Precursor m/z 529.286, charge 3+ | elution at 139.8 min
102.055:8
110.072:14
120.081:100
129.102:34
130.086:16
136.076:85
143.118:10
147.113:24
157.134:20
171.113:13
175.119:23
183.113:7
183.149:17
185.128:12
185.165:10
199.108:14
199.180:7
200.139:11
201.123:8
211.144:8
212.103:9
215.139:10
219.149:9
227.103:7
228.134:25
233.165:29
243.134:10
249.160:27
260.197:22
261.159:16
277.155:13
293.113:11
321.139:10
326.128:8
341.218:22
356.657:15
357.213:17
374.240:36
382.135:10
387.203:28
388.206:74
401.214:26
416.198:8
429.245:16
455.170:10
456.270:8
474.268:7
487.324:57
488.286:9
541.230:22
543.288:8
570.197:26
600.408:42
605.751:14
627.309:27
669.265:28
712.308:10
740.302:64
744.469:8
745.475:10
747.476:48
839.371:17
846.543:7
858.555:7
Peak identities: 147.113 (y1) | 260.197 (y2) | 374.240 (y3) | 487.324 (y4) | 600.408 (y5) | 747.476 (y6) | 846.543 (y7) | 326.128 (b3) | 455.170 (b4) | 570.197 (b5) | 669.265 (b6) | 740.302 (b7) | 839.371 (b8) | 129.102 (y1-H2O) | 130.086 (y1-NH3) | 357.213 (y3-NH3) | 712.308 (a7) | 143.118 (internal VA-CO) | 171.113 (internal VA) | 200.139 (internal IN-CO) | 228.134 (internal IN) | 233.165 (internal FI-CO) | 261.159 (internal FI) | 341.218 (internal IIN) | 382.135 (internal HED) | 488.286 (internal FIIN) | 102.055 (imm(E)) | 110.072 (imm(H)) | 120.081 (imm(F))
Rank 1: GMHEDVAVFIINLK (almost certain, 99%)
Mods: none
Explained intensity: 55%
Bonds covered: 11 of 13
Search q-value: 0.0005
Neutral mass: 1584.836 Da

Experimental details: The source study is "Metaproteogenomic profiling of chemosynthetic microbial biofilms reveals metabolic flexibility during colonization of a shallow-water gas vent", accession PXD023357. Metaproteogenomic study of filamentous chemosynthetic microbial biofilms at a shallow-water CO2/H2S gas vent, comparing a young biofilm (grown 4 days on glass slides) with an established filament community on rocks. One sample of each stage was analysed by label-free metaproteomics, with metagenomes used for protein identification. Experimental condition: organism: microbial mat metagenome (Epsilon- and Gammaproteobacteria); material: filamentous microbial biofilm; setting: shallow-water marine gas vent, about 3 m depth; extract: total protein, Laemmli buffer and urea, in-gel trypsin digest; method: label-free nanoLC-MS/MS, C18, Q Exactive HF, data-dependent acquisition. Proteolytic enzyme: trypsin.